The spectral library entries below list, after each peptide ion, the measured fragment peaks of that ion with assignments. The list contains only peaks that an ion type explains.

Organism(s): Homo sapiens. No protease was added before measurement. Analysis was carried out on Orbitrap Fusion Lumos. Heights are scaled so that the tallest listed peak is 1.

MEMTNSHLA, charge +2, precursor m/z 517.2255
110.072 [1.00] [imm H]
773.364 [0.98] [y7]
233.096 [0.74] [a2]
261.091 [0.73] [b2]
642.323 [0.46] [y6]
902.407 [0.45] [y8]
338.184 [0.38] [int(SHL)]
104.053 [0.28] [imm M]
340.199 [0.14] [y3]
884.397 [0.11] [y8-H2O]
Assignment confidence: confident, 99%

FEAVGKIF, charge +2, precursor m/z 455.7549
120.081 [1.00] [imm F]
249.124 [0.99] [a2]
277.119 [0.61] [b2]
186.124 [0.55] [int(GK)]
634.395 [0.50] [y6]
464.288 [0.31] [y4]
356.231 [0.25] [int(AVGK)]
348.157 [0.22] [b3]
763.438 [0.18] [y7]
398.278 [0.16] [int(VGKI)]
563.357 [0.15] [y5]
745.427 [0.13] [b7]
285.193 [0.13] [int(VGK)]
299.209 [0.11] [int(GKI)]
166.087 [0.09] [y1]
407.267 [0.06] [y3]
279.171 [0.05] [y2]
102.055 [0.04] [imm E]
143.118 [0.04] [int(AV-CO)]
419.231 [0.04] [a4]
447.225 [0.03] [b4]
171.114 [0.03] [int(AV)]
201.088 [0.02] [int(EA)]
282.182 [0.02] [y5²⁺]
632.343 [0.02] [b6]
Assignment confidence: confident, 99%

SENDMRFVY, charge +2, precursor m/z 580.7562
944.432 [1.00] [y7]
880.365 [0.46] [b7]
189.088 [0.45] [a2]
715.362 [0.37] [y5]
951.439 [0.35] [a8]
182.082 [0.34] [y1]
979.433 [0.31] [b8]
217.083 [0.29] [b2]
852.370 [0.28] [a7]
733.296 [0.26] [b6]
830.390 [0.25] [y6]
136.076 [0.16] [imm Y]
120.081 [0.14] [imm F]
584.321 [0.10] [y4]
927.407 [0.05] [y7-NH3]
863.339 [0.05] [b7-NH3]
281.151 [0.04] [y2]
962.406 [0.04] [b8-NH3]
446.153 [0.03] [b4]
102.055 [0.03] [imm E]
1055.465 [0.03] [y8-H2O]
517.220 [0.03] [int(NDMR)]
716.268 [0.02] [b6-NH3]
331.126 [0.02] [b3]
534.287 [0.02] [int(MRFV)]
247.145 [0.02] [int(FV)]
230.078 [0.02] [int(ND)]
Assignment confidence: confident, 99%